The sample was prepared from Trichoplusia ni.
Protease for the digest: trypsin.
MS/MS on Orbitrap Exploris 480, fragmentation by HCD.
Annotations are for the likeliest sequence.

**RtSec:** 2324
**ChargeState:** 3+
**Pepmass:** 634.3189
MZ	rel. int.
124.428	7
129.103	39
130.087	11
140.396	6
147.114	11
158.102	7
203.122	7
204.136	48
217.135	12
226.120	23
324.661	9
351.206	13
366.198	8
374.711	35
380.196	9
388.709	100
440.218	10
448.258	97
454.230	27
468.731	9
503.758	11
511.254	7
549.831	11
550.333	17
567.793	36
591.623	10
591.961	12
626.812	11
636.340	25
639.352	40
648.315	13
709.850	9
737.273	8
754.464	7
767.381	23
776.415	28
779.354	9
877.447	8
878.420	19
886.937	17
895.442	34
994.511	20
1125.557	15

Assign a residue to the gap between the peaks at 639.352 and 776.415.
The gap is 137.063, which matches histidine (H), residue mass 137.059.

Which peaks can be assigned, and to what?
{"y1": 147.114, "y2": 204.136, "y3": 351.206, "y4": 448.258, "y6": 636.340, "y7": 767.381, "y8": 895.442, "y9": 994.511, "y10": 1125.557, "y16²⁺": 886.937, "y16³⁺": 591.623, "b6": 639.352, "b7": 776.415, "b7²⁺": 388.709, "b8²⁺": 454.230, "b10²⁺": 567.793, "y1-H2O": 129.103, "y1-NH3": 130.087, "y8-NH3": 878.420, "b7-NH3²⁺": 380.196, "int. PQ": 226.120, "int. PQVD": 440.218, "int. PQVDA": 511.254, "int. PQVDAH": 648.315, "y16³⁺ isotope": 591.961}

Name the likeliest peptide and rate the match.
KPQVDAHMVQMSTPFGK, almost certain